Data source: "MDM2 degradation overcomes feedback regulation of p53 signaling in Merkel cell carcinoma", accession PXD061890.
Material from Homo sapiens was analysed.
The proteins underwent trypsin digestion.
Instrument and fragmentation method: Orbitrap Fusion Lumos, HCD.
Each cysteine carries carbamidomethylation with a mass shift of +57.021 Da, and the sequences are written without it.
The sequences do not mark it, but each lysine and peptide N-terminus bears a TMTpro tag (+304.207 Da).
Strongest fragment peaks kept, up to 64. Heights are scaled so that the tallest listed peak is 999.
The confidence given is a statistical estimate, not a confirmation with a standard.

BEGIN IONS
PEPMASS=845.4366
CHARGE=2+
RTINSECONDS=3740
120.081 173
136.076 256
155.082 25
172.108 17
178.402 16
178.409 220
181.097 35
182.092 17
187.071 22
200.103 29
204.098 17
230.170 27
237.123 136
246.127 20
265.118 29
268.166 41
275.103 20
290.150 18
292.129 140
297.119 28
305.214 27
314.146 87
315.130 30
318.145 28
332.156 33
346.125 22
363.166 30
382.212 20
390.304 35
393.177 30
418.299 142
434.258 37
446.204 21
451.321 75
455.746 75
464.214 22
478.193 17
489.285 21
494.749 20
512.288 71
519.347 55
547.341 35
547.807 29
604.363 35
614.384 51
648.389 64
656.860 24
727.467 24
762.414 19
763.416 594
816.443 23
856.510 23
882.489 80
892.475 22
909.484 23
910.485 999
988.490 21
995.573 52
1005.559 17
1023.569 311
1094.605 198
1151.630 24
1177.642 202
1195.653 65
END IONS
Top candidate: ITEDFIATYQAN, 0.99
PTMs: only the fixed ones
Formula: C70[13C]7H117N15[15N]2O25
Precursor error: +0.3 ppm
Share of listed intensity explained: 77%
Backbone bonds with an ion: 10 of 11
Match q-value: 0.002
Protein's organism: Homo sapiens
Neutral mass: 1688.859 Da
Residues the ladder does not order: A11-N12
Peak labels:
* 910.485 = b5
* 763.416 = b4
* 1023.569 = b6
* 136.076 = imm(Y)
* 1177.642 = b8-18
* 1094.605 = b7
* 120.081 = imm(F)
* 418.299 = b1
* 292.129 = int. YQ
* 237.123 = int. TY-28
* 314.146 = y3-18
* 882.489 = a5
* 1195.653 = b8
* 648.389 = b3
* 519.347 = b2
* 995.573 = a6
* 390.304 = a1
* 332.156 = y3
* 315.130 = y3-17
* 363.166 = int. YQA
* 393.177 = int. TYQ
* 200.103 = int. QA
* 265.118 = int. TY
* 305.214 = intact tag
* 464.214 = int. ATYQ
* 892.475 = b5-18
* 187.071 = y2-17
* 346.125 = int. TED
* 204.098 = y2
* 172.108 = int. QA-28
* 478.193 = y4-17
* 1005.559 = b6-18